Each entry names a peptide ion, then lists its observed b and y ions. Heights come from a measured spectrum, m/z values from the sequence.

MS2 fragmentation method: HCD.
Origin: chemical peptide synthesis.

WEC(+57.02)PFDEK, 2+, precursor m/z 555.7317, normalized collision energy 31
147.11,1200 [y1]
276.16,4099 [y2]
316.13,3799 [b2]
318.16,200 [y5(2+)]
391.18,1899 [y3]
398.17,500 [y6(2+)]
476.16,1600 [b3]
635.30,10000 [y5]
795.33,9102 [y6]
835.31,200 [b6]
924.38,5000 [y7]

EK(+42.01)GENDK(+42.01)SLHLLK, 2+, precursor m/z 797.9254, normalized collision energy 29
147.11,2100 [y1]
260.20,2800 [y2]
300.16,3401 [b2]
357.18,900 [b3]
373.28,3401 [y3]
510.34,3899 [y4]
623.42,1000 [y5]
648.35,3701 [y11(2+)]
710.46,3201 [y6]
733.40,2900 [y12(2+)]
880.56,3301 [y7]
995.59,3301 [y8]
1109.63,4099 [y9]
1295.70,10000 [y11]

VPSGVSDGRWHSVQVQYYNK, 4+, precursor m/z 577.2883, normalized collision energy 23
147.11,435 [y1]
197.13,1522 [b2]
261.16,435 [y2]
422.54,1087 [b12(3+)]
424.22,435 [y3]
455.56,652 [b13(3+)]
471.74,652 [y7(2+)]
498.25,2391 [b14(3+)]
531.27,652 [b15(3+)]
555.61,6523 [y13(3+)]
573.96,1087 [b16(3+)]
587.28,1522 [y4]
633.32,1087 [y10(2+)]
642.31,1957 [b7]
675.00,870 [y17(3+)]
682.84,652 [b13(2+)]
704.01,8262 [y18(3+)]
715.34,1522 [y5]
726.36,870 [y11(2+)]
736.36,10000 [y19(3+)]
746.87,1305 [b14(2+)]
796.40,652 [b15(2+)]
814.41,1305 [y6]
933.95,435 [y15(2+)]
942.47,1522 [y7]